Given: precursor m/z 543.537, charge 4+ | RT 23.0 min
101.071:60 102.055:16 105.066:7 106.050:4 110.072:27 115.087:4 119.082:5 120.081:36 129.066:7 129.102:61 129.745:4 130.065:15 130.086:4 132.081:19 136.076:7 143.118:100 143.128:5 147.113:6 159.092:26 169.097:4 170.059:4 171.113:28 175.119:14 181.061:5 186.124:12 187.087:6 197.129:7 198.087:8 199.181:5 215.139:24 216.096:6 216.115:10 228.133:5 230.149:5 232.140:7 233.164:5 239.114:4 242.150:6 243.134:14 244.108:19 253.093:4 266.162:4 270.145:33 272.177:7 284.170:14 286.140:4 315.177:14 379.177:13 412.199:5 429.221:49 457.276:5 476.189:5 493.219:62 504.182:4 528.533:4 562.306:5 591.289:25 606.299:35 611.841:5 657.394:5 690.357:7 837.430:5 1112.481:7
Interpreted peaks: 175.12: y1 +R, 232.14: y2 +G, 379.18: y3 +M(+15.99), 493.22: y4 +N, 606.30: y5 +L, 457.28: b4, 657.39: b6 +SI, 562.31: b10²⁺, 611.84: b11²⁺ +V, 315.18: y3-CH4SO, 429.22: y4-CH4SO, 476.19: y4-NH3, 270.15: b2-NH3, 101.07: imm Q, 110.07: imm H
Shortlist:
  TK(+57.02)GLSILTHDVQSQLNM(+15.99)GR - tentative, 60%

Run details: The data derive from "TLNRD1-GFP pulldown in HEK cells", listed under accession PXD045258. Species sampled: Homo sapiens. Sample details: strain: HEK293T; material: cell lysate; genotype: transient expression of GFP-TLNRD1; treatment: GFP-TLNRD1 bait; medium: DMEM with 10% fetal bovine serum; extract: GFP-Trap pulldown. enzyme=trypsin. Mass spectrometer Orbitrap Fusion Lumos, fragmentation HCD.